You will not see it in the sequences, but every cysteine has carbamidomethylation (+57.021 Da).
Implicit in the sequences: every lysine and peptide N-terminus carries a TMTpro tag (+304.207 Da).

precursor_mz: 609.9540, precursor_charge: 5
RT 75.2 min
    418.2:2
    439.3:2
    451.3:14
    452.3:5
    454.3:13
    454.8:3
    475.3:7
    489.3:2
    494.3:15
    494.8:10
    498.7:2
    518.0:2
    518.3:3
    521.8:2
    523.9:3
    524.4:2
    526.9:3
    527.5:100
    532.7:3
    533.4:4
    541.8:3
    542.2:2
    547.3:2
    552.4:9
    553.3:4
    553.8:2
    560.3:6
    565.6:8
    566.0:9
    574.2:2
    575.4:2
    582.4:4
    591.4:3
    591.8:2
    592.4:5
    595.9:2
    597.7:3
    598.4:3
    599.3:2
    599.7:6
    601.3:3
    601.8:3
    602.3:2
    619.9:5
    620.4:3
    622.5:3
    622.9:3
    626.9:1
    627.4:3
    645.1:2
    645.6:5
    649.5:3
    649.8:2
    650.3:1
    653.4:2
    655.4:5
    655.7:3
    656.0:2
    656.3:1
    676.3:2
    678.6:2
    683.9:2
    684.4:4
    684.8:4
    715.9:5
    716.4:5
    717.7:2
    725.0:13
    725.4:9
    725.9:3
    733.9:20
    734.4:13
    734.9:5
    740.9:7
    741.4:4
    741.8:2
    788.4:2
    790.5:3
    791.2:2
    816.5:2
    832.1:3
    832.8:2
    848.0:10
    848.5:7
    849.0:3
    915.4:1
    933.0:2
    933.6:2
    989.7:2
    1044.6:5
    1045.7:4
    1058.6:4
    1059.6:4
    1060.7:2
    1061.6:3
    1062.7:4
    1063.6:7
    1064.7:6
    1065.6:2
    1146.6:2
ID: VAKPTFNNVDIGVSVDQTTK (firm, 99%)
Error: +0.3 ppm; Share of listed intensity explained: 19%; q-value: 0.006; Protein's organism: Streptomyces formicae; Neutral mass: 3044.734 Da
Annotation: 733.9: y11(2+), 451.3: y1, 725.0: y11-H2O(2+), 454.3: b3(2+), 848.0: b10(2+), 552.4: y2, 475.3: b2, 452.3: y1 iso1, 553.3: y2 iso1, 653.4: y3

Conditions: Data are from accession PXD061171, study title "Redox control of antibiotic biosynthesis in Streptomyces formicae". The sample was taken from Streptomyces formicae. Sample details: material: whole-cell biomass; medium: SFM agar; time: 5 days growth. Protease: trypsin. The instrument was Orbitrap Eclipse, and the fragmentation method was CID. MS2 resolution: low (0.5 m/z tolerance).